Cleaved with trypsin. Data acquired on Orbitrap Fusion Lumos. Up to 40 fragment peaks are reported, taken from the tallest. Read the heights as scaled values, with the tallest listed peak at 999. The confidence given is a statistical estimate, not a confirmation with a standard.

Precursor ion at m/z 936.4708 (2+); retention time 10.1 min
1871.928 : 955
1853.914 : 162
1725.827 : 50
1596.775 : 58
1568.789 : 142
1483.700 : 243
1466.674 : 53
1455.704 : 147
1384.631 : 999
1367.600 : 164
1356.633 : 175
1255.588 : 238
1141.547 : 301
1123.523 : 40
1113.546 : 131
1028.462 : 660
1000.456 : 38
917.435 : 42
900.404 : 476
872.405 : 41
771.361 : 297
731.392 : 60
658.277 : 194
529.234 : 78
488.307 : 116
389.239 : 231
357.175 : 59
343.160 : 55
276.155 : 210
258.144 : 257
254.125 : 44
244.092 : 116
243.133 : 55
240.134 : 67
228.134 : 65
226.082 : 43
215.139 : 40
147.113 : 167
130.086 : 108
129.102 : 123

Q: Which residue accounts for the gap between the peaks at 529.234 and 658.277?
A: The interval measures 129.043 and matches glutamate (E), residue mass 129.043.

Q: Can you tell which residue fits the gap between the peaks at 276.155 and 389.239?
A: A gap of 113.084 fits leucine or isoleucine (L/I), residue mass 113.084.

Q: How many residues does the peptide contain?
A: The peptide has 15 residues.

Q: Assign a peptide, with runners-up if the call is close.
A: {"NREEEIEQLNEVIEK": "99%"}

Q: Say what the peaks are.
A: 147.113 (y1), 276.155 (y2), 389.239 (y3), 488.307 (y4), 731.392 (y6), 529.234 (b4), 658.277 (b5), 771.361 (b6), 900.404 (b7), 1028.462 (b8), 1141.547 (b9), 1255.588 (b10), 1384.631 (b11), 1483.700 (b12), 1596.775 (b13), 1725.827 (b14), 129.102 (y1-H2O), 130.086 (y1-NH3), 258.144 (y2-H2O), 254.125 (b2-NH3), 1367.600 (b11-NH3), 1466.674 (b12-NH3), 872.405 (a7), 1113.546 (a9), 1356.633 (a11), 1455.704 (a12), 1568.789 (a13), 1871.928 (precursor), 215.139 (internal-EI-CO), 226.082 (internal-NE-H2O), 228.134 (internal-LN), 243.133 (internal-EI), 244.092 (internal-NE), 343.160 (internal-NEV), 357.175 (internal-LNE)